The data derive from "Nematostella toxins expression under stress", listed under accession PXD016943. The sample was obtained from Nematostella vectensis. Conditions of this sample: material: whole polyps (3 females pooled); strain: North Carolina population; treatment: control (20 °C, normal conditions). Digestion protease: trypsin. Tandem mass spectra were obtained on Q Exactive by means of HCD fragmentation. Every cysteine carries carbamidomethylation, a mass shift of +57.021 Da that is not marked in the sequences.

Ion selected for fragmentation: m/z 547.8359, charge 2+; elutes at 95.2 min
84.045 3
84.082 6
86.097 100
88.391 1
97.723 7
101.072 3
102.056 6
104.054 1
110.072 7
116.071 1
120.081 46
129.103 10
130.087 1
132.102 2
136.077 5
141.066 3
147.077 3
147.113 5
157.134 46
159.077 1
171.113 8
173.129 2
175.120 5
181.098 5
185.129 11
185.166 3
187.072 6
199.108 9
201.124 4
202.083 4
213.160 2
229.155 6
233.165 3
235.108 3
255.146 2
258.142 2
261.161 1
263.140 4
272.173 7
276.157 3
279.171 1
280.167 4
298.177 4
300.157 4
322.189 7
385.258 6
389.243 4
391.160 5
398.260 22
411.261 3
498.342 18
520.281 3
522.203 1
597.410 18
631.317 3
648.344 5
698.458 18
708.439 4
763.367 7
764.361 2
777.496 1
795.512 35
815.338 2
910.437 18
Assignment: ADLPTVIIPR (99%)
Chemical formula: C50H87N13O14
Precursor mass error: +7.0 ppm
Share of listed intensity explained: 53%
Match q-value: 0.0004
Organism: Nematostella vectensis
Precursor neutral mass: 1093.657 Da
Peptide ends: one end was not made by the enzyme
Order not fixed by the main ion series: A1-D2
Fragment matches: 175.120 y1 +R; 272.173 y2 +P; 385.258 y3 +I; 498.342 y4 +I; 597.410 y5 +V; 698.458 y6 +T; 795.512 y7 +P; 398.260 y7²⁺; 187.072 b2 +AD; 300.157 b3 +L; 255.146 y2-NH3; 777.496 y7-H2O; 159.077 a2; 171.113 int(PT-CO); 173.129 int(TV-CO); 181.098 int(PT-H2O); 185.166 int(VI-CO); 199.108 int(PT); 201.124 int(TV); 213.160 int(VI); 280.167 int(PTV-H2O); 298.177 int(PTV); 411.261 int(LPTV); 86.097 L/I immonium